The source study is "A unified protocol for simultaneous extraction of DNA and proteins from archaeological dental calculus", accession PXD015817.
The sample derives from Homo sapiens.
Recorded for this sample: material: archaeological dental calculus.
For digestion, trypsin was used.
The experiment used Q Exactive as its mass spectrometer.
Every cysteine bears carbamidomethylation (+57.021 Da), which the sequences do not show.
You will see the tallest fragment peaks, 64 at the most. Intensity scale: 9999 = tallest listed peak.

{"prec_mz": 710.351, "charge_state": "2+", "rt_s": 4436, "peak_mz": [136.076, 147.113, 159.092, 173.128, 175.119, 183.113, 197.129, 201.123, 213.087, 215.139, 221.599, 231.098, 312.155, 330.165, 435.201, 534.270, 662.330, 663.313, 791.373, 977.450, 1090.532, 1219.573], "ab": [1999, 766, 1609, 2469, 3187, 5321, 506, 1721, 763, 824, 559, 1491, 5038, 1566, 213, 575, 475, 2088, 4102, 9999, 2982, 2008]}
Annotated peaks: {"175.12": "y1 +R", "435.20": "y3 +MQ(deam)", "534.27": "y4 +V", "663.31": "y5 +E", "791.37": "y6 +Q", "977.45": "y7 +W", "1090.53": "y8 +I", "1219.57": "y9 +E", "201.12": "b2 +VT", "330.17": "b3 +E", "183.11": "b2-18", "312.16": "b3-18", "173.13": "a2", "213.09": "TE-18 internal", "231.10": "TE internal", "159.09": "imm. W"}
First choice: VTEIWQEVMQ(deam)R (confidence 0.98)
Mods: deamidation on Q10
Share of listed intensity explained: 90%
Bonds covered: 8 of 10
Residues whose order the peaks leave open: V1-T2, M9-Q10